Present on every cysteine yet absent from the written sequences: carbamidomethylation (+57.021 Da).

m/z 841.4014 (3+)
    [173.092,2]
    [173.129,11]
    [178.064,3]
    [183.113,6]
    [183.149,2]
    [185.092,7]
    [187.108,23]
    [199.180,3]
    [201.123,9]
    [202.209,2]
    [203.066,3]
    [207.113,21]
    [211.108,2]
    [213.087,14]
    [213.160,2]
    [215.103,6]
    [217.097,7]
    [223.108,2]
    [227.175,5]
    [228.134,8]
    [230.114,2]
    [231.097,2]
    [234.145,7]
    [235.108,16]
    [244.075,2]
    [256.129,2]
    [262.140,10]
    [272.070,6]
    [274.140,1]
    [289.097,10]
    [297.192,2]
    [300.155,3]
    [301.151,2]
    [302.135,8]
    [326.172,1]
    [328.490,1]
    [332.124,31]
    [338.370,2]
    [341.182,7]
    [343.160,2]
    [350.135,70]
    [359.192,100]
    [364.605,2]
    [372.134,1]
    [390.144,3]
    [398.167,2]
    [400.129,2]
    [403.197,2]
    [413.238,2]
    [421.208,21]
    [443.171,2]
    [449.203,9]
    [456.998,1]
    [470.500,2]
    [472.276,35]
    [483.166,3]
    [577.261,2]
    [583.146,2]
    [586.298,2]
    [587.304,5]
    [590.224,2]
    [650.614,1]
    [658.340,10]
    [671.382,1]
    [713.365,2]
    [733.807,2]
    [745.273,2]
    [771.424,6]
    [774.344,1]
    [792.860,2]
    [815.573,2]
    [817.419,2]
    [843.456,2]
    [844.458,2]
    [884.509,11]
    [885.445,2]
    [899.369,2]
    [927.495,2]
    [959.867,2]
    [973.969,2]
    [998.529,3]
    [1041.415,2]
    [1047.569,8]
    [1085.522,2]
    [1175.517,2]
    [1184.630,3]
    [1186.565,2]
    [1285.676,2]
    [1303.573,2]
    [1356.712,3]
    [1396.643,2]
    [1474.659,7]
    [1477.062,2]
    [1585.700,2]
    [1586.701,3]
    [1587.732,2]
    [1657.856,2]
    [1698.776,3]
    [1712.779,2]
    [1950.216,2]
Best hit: FSDVQCQTAEATHYLIADIPDK
Est. probability: 99%
Next best: none close
Mods: only the fixed ones | Molecular formula: C110H168N28O38S | Error: +1.1 ppm | Share of listed intensity explained: 77% | Backbone bonds with an ion: 16 of 21 | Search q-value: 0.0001 | Order not shown by the fragments: F1-S2, C6-Q7, T8-E10, D21-K22
Explained peaks: {"y3": 359.19, "b3": 350.14, "y4": 472.28, "b3-H2O": 332.12, "int DV-CO": 187.11, "a4": 421.21, "a2": 207.11, "b2": 235.11, "int PD": 213.09, "y8": 884.51, "y2": 262.14, "int QC": 289.10, "y6": 658.34, "b4": 449.20, "int VQ": 228.13, "int SDV": 302.14, "y9": 1047.57, "y3-H2O": 341.18, "int PD-CO": 185.09, "b2-H2O": 217.10, "int DV": 215.10, "y7": 771.42, "y5": 587.30, "int LI": 227.18, "int CQT": 390.14, "y10": 1184.63, "int LI-CO": 199.18, "y12": 1356.71, "int IAD": 300.16, "int SD": 203.07, "y11": 1285.68, "int QTA": 301.15, "b5": 577.26, "int TA": 173.09, "y15": 1657.86, "int DVQ": 343.16, "int LIAD": 413.24, "int QT": 230.11, "int DIP": 326.17, "int CQT-H2O": 372.13}

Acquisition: Proteolysis was carried out with trypsin. Source instrument: Q Exactive.